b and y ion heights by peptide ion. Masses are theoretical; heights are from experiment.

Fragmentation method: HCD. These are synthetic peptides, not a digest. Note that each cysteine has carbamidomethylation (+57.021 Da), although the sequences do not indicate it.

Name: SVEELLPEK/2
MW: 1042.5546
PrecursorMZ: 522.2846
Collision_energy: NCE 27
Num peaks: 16
147.113 3 y1
187.108 41 b2
276.155 2 y2
300.192 1 y5^2
316.150 6 b3
373.208 63 y3
429.234 3 y7^2
445.193 6 b4
478.769 2 y8^2
486.292 15 y4
558.277 5 b5
599.376 12 y5
671.361 1 b6
728.419 22 y6
857.461 100 y7
956.530 1 y8

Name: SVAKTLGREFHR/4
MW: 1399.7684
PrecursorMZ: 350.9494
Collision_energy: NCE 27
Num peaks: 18
156.593 1 y2^2
175.119 15 y1
187.108 5 b2
230.127 1 y3^2
258.145 1 b3
305.503 1 y7^3
312.178 1 y2
381.884 6 y9^3
401.209 11 y6^2
405.563 13 y10^3
438.586 4 y11^3
457.751 19 y7^2
459.246 2 y3
487.287 1 b5
508.275 100 y8^2
572.323 18 y9^2
588.289 1 y4
607.841 12 y10^2

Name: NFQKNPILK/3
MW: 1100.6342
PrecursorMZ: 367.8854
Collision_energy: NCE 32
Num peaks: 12
147.113 100 y1
187.144 5 y3^2
235.670 46 y4^2
260.197 79 y2
262.119 7 b2
373.281 19 y3
390.177 7 b3
470.334 48 y4
518.272 4 b4
584.377 8 y5
632.315 9 b5
712.472 5 y6

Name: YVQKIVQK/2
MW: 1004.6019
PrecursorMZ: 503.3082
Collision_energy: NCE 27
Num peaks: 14
147.113 43 y1
263.139 53 b2
275.171 17 y2
372.242 29 y6^2
374.240 15 y3
391.198 24 b3
421.777 35 y7^2
487.324 23 y4
615.419 39 y5
632.377 15 b5
731.445 14 b6
743.477 100 y6
842.546 10 y7
859.504 17 b7

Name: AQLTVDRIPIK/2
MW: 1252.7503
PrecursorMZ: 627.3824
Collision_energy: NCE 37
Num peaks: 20
147.113 22 y1
200.103 100 b2
260.197 4 y2
313.187 10 b3
357.250 22 y3
392.719 2 b7^2
414.235 3 b4
420.769 1 y7^2
470.334 3 y4
471.293 2 y8^2
527.835 4 y9^2
626.435 20 y5
741.462 17 y6
784.431 22 b7
840.530 24 y7
897.515 12 b8
941.578 63 y8
994.568 1 b9
1054.662 54 y9
1107.652 4 b10

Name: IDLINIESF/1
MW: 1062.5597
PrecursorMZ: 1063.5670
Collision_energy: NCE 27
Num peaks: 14
166.086 4 y1
229.118 12 b2
253.118 4 y2
342.202 79 b3
382.161 12 y3
455.286 23 b4
495.245 3 y4
569.329 100 b5
609.288 11 y5
682.413 51 b6
722.372 4 y6
811.456 18 b7
835.456 2 y7
898.488 6 b8

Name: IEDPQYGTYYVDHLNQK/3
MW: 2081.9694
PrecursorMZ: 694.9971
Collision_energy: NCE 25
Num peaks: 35
147.113 2 y1
243.134 40 b2
275.171 1 y2
320.182 1 y5^2
358.161 31 b3
377.696 1 y6^2
389.214 5 y3
427.230 1 y7^2
455.214 1 b4
502.298 3 y4
508.762 2 y8^2
583.272 3 b5
590.293 3 y9^2
639.357 5 y5
640.817 2 y10^2
669.328 16 y11^2
746.336 3 b6
750.859 18 y12^2
754.384 7 y6
803.357 1 b7
814.889 7 y13^2
847.888 1 b14^2
853.453 5 y7
863.415 100 y14^2
904.405 1 b8
920.929 68 y15^2
968.939 1 b16^2
985.450 17 y16^2
1016.516 6 y8
1067.468 1 b9
1179.579 3 y9
1230.531 1 b10
1280.627 1 y10
1337.648 6 y11
1500.712 4 y12